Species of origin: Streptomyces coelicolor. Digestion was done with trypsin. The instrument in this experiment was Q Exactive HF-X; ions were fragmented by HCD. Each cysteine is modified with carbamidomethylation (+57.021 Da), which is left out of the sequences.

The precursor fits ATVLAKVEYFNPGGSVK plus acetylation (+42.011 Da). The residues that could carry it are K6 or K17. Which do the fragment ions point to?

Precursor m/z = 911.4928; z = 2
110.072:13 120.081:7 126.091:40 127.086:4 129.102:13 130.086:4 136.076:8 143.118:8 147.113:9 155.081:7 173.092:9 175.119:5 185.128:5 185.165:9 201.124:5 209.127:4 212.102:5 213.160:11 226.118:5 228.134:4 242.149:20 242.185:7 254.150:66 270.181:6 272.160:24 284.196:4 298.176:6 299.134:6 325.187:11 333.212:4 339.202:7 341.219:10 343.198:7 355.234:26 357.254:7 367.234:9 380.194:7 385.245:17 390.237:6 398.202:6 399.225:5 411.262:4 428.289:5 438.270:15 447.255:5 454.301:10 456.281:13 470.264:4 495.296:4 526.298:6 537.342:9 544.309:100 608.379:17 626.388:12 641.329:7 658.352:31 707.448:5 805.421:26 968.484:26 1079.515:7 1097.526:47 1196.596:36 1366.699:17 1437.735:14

K6 carries the modification: ATVLAK[+42.0106]VEYFNPGGSVK. Localization to K6 is in line with y6 at 544.309, y10 at 1097.526 and y11 at 1196.596; localization to K17 is not.

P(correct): 99%
Annotation: 120.081 is imm. F; 126.091 is imm. K(ac)-NH3; 129.102 is y1-H2O; 130.086 is y1-NH3; 136.076 is imm. Y; 143.118 is imm. K(ac); 147.113 is y1; 155.081 is b2-H2O; 173.092 is b2; 185.128 is int. LA; 185.165 is int. VL-CO; 201.124 is int. TV; 212.102 is int. NP; 213.160 is int. VL; 242.149 is int. AK[+42.0106]; 242.185 is int. K[+42.0106]V-CO; 254.150 is b3-H2O; 270.181 is int. K[+42.0106]V; 272.160 is b3; 284.196 is int. VLA; 299.134 is int. PGGS; 333.212 is y3; 341.219 is int. AK[+42.0106]V; 355.234 is int. LAK[+42.0106]; 367.234 is b4-H2O; 385.245 is b4; 390.237 is y4; 398.202 is int. PGGSV; 399.225 is int. K[+42.0106]VE; 428.289 is a5; 438.270 is b5-H2O; 447.255 is y5; 454.301 is int. VLAK[+42.0106]; 456.281 is b5; 470.264 is int. AK[+42.0106]VE; 526.298 is y6-H2O; 544.309 is y6; 608.379 is b6-H2O; 626.388 is b6; 641.329 is y7-NH3; 658.352 is y7; 707.448 is b7-H2O; 805.421 is y8; 968.484 is y9; 1079.515 is y10-H2O; 1097.526 is y10; 1196.596 is y11; 1366.699 is y12; 1437.735 is y13